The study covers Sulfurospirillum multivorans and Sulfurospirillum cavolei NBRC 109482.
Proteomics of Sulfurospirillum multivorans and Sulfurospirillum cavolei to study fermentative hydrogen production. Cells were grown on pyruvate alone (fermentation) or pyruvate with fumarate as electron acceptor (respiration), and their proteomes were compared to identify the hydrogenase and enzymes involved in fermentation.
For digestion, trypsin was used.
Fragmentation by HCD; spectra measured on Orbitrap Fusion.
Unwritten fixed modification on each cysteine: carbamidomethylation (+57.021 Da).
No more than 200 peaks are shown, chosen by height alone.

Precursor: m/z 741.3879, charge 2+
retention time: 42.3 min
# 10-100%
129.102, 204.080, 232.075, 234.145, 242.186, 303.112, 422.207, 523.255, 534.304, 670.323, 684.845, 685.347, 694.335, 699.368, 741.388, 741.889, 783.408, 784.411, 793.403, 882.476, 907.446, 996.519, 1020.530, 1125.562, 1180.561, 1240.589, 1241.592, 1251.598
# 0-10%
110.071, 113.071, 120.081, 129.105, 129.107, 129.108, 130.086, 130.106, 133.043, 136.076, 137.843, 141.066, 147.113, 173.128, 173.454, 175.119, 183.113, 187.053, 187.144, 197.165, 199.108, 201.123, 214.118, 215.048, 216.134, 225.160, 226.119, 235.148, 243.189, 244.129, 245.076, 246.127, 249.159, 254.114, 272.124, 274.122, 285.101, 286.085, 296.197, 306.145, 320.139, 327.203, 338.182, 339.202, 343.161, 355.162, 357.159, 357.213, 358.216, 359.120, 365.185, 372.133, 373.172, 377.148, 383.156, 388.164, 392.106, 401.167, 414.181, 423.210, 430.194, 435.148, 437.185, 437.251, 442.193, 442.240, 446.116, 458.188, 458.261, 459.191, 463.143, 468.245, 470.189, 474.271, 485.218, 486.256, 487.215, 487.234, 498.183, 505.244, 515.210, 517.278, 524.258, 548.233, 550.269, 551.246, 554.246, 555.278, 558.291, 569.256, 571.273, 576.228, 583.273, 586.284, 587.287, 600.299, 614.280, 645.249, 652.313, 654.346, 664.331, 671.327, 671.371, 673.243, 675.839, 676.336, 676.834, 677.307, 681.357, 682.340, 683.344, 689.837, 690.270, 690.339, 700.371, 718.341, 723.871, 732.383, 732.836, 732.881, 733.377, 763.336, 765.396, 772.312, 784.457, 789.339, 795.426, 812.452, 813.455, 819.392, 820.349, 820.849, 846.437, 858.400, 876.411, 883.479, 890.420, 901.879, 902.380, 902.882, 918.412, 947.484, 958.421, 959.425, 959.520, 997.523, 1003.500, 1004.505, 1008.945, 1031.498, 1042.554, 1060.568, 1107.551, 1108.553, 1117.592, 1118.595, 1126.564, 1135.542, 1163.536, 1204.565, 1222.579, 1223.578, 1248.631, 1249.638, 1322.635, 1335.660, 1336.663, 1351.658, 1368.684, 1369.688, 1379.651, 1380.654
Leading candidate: IKDENVIFTGMSK (prob. 99%)
Modifications: none
Chemical formula: C65H108N16O21S
Monoisotopic mass: 1480.7596 Da
Precursor mass error: +1.1 ppm
Bond coverage: 12 of 12
Source protein: Large ribosomal subunit protein uL15 (rplO, A0AA86AQG8)
Protein's organism: Sulfurospirillum multivorans
Precursor neutral mass: 1480.761 Da
Matched peaks:
  120.081 F immonium
  129.102 y1-18
  130.086 y1-17
  147.113 y1
  214.118 NV internal
  216.134 y2-18
  225.160 b2-17
  234.145 y2
  235.148 y2 M+1
  242.186 b2
  243.189 b2 M+1
  244.129 KD internal
  245.076 DE internal
  306.145 FTG internal
  327.203 NVI internal
  339.202 b3-18
  343.161 ENV internal
  355.162 KDE-18 internal
  357.213 b3
  358.216 b3 M+1
  359.120 DEN internal
  365.185 y3
  373.172 KDE internal
  377.148 TGMS internal
  422.207 y4
  423.210 y4 M+1
  437.185 FTGM internal
  458.188 DENV internal
  458.261 a4
  459.191 DENV internal M+1
  468.245 b4-18
  474.271 NVIF internal
  486.256 b4
  487.215 KDEN internal
  505.244 y5-18
  523.255 y5
  524.258 y5 M+1
  583.273 b5-17
  600.299 b5
  652.313 y6-18
  670.323 y6
  671.327 y6 M+1
  671.371 a6
  675.839 y12-18(2+)
  676.336 y12-17(2+)
  676.834 y12-17(2+) M+1
  681.357 b6-18
  682.340 b6-17
  683.344 b6-17 M+1
  684.845 y12(2+)
  685.347 y12(2+) M+1
  699.368 b6
  700.371 b6 M+1
  732.383 p-18(2+)
  732.881 p-17(2+)
  733.377 p-17(2+) M+1
  741.388 p(2+)
  741.889 p(2+) M+1
  765.396 y7-18
  783.408 y7
  784.411 y7 M+1
  784.457 a7
  795.426 b7-17
  812.452 b7
  813.455 b7 M+1
  882.476 y8
  883.479 y8 M+1
  959.520 b8
  996.519 y9
  997.523 y9 M+1
  1042.554 b9-18
  1060.568 b9
  1107.551 y10-18
  1108.553 y10-18 M+1
  1117.592 b10
  1118.595 b10 M+1
  1125.562 y10
  1126.564 y10 M+1
  1222.579 y11-18
  1223.578 y11-18 M+1
  1240.589 y11
  1241.592 y11 M+1
  1248.631 b11
  1249.638 b11 M+1
  1335.660 b12
  1336.663 b12 M+1
  1351.658 y12-17
  1368.684 y12
  1369.688 y12 M+1
Probably mixed in: CAACLNVCPVYR, charge 2, m/z 741.84; its peaks: y1 175.119, b2 232.075, b3 303.112, y2 338.182, y3 437.251, b4 463.143, y4 534.304, b5 576.228, b6 690.270, y5 694.335, b7 789.339, y6 793.403, y7 907.446, y8 1020.530, y9 1180.561, y10 1251.598, y11 1322.635